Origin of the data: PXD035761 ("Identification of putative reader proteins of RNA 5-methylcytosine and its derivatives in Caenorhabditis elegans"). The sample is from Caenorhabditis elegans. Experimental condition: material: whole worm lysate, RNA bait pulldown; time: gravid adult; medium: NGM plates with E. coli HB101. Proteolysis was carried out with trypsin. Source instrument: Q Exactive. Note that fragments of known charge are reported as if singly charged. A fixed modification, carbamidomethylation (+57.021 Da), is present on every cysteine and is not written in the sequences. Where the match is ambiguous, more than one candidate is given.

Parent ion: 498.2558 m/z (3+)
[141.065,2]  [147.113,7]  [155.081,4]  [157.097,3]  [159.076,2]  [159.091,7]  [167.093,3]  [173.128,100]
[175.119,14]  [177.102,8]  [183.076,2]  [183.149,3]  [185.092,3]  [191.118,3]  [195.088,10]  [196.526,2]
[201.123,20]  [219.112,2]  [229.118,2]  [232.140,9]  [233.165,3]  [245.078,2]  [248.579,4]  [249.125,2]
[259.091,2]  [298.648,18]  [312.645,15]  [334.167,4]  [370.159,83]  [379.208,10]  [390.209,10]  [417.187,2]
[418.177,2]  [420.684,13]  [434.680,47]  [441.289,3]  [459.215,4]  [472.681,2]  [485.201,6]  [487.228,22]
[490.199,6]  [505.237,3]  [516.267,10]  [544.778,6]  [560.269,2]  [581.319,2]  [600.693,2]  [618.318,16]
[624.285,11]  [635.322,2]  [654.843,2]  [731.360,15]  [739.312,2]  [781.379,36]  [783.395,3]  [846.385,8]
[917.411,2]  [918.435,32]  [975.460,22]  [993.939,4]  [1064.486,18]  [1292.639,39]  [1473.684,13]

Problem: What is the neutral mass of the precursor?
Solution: Computed: 1491.746 Da. Method: (m/z − 1.00728) × 3.

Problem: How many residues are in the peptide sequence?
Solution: It has 13 residues.

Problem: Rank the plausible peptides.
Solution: SIGFIGHYLDQSR
Assignment confidence: 0.99
Lower-ranked matches: none found

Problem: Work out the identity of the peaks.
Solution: 167.09 int(GH-CO); 173.13 a2; 175.12 y1; 195.09 int(GH); 201.12 b2; 229.12 int(LD); 390.21 y3; 487.23 y4-H2O; 505.24 y4; 544.78 y9 2+; 618.32 y5; 781.38 y6; 918.44 y7; 975.46 y8; 1292.64 y11